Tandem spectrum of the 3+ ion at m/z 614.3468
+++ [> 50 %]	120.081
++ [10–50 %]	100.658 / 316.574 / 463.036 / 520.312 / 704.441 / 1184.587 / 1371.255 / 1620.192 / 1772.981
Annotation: {"120.081": "Imm-F", "520.312": "y4", "704.441": "y6"}
Ranking: {"FFLEPATIAFAIPLYK": "60%"}

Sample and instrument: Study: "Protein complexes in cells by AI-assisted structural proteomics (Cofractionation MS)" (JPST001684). The sample was sourced from Bacillus subtilis subsp. subtilis str. 168. Conditions of this sample: strain: 168. The proteins had been digested by trypsin. Measurements were performed with Q Exactive as the instrument.